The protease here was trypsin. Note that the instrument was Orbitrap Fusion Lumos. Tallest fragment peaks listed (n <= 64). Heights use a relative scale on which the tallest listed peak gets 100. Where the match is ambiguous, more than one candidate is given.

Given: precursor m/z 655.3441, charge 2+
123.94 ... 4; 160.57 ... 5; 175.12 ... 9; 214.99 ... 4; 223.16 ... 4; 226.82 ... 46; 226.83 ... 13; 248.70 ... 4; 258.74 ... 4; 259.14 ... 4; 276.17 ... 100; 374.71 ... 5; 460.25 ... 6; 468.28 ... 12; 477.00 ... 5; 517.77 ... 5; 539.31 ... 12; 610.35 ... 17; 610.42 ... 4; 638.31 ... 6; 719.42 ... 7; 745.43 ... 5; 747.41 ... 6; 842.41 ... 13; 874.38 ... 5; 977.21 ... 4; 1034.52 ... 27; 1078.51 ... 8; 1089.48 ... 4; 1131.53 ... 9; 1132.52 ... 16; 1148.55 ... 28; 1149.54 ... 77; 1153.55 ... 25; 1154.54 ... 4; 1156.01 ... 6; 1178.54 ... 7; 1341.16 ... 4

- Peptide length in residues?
  Its length is 9 residues.

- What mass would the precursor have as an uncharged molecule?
  In daltons, 1308.674, from (m/z − 1.00728) × 2.

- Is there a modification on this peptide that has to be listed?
  Yes. On the peptide: a TMTpro tag on the N-terminus.

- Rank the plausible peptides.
  [TMTpro]-YAAHTADTR
Confidence: 0.99

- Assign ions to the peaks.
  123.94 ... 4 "n/a"; 160.57 ... 5 "n/a"; 175.12 ... 9 "y1"; 214.99 ... 4 "n/a"; 223.16 ... 4 "n/a"; 226.82 ... 46 "n/a"; 226.83 ... 13 "n/a"; 248.70 ... 4 "n/a"; 258.74 ... 4 "n/a"; 259.14 ... 4 "y2-NH3"; 276.17 ... 100 "y2"; 374.71 ... 5 "n/a"; 460.25 ... 6 "b6++"; 468.28 ... 12 "b1"; 477.00 ... 5 "n/a"; 517.77 ... 5 "b7++"; 539.31 ... 12 "b2"; 610.35 ... 17 "b3"; 610.42 ... 4 "n/a"; 638.31 ... 6 "n/a"; 719.42 ... 7 "a4"; 745.43 ... 5 "n/a"; 747.41 ... 6 "b4"; 842.41 ... 13 "y8"; 874.38 ... 5 "n/a"; 977.21 ... 4 "n/a"; 1034.52 ... 27 "b7"; 1078.51 ... 8 "n/a"; 1089.48 ... 4 "n/a"; 1131.53 ... 9 "n/a"; 1132.52 ... 16 "n/a"; 1148.55 ... 28 "n/a"; 1149.54 ... 77 "n/a"; 1153.55 ... 25 "n/a"; 1154.54 ... 4 "n/a"; 1156.01 ... 6 "n/a"; 1178.54 ... 7 "n/a"; 1341.16 ... 4 "n/a"

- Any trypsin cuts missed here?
  Zero.

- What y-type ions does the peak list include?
  y1, y2 and y8.

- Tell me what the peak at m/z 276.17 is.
  The ion y2 gives the peak at m/z 276.17; it corresponds to the last 2 residues (TR), charge 1+.